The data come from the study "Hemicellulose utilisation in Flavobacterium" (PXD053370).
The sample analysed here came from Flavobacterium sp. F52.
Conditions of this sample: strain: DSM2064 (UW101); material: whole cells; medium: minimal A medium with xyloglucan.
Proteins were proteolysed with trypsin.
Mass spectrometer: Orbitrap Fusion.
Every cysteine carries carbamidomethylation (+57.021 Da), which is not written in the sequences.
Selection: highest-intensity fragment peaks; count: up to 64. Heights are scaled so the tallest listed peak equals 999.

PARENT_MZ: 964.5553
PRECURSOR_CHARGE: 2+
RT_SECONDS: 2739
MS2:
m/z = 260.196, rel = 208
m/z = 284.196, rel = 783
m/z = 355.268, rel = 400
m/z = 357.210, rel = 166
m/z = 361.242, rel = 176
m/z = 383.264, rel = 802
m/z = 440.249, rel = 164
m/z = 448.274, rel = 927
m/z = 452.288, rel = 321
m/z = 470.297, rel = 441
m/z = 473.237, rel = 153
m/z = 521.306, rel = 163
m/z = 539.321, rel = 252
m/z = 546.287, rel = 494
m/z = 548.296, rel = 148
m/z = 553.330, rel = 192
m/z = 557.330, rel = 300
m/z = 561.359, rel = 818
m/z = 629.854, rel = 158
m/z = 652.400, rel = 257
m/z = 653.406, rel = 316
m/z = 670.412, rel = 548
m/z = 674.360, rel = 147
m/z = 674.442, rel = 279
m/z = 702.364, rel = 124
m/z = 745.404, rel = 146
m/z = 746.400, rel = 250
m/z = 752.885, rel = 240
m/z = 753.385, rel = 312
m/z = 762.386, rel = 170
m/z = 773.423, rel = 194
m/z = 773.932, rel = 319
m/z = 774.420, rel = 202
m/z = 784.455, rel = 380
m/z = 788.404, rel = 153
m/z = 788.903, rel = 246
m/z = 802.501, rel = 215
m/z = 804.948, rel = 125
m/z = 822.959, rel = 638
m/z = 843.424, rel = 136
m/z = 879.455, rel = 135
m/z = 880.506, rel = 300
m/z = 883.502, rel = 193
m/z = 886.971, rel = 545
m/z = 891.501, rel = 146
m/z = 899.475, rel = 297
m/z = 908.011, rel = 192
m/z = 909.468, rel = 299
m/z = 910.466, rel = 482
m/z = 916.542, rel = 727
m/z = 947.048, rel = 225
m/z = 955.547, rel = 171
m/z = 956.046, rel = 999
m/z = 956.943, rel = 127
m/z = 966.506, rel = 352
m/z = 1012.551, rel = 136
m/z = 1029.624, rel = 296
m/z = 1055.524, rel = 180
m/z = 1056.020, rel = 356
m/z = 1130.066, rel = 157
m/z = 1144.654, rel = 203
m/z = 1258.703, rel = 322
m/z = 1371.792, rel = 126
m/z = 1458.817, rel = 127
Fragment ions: 260.196 y2 +IK, 361.242 y3 +T, 448.274 y4 +S, 561.359 y5 +I, 674.442 y6 +I, 802.501 y7 +Q, 916.542 y8 +N, 1029.624 y9 +L, 1144.654 y10 +D, 1258.703 y11 +N, 629.854 y11++, 1371.792 y12 +L, 1458.817 y13 +S, 773.423 y14++ +S, 822.959 y15++ +V, 908.011 y17++ +GI, 284.196 b3 +IGI, 383.264 b4 +V, 470.297 b5 +S, 557.330 b6 +S, 670.412 b7 +L, 784.455 b8 +N, 899.475 b9 +D, 1012.551 b10 +L, 452.288 b5-H2O, 539.321 b6-H2O, 652.400 b7-H2O, 355.268 a4, 955.547 parent-H2O++, 956.046 parent-NH3++, 357.210 int GIVS
Possible identities:
  IGIVSSLNDLNQIISTIK	99%
Modifications: none; Calculated monoisotopic mass: 1927.0990 Da; Mass error: -1.5 ppm; Share of listed intensity explained: 61%; Backbone bonds with an ion: 15 of 17; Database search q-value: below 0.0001; Observed mass: 1927.096 Da; Order not shown by the fragments: G2-I3, I17-K18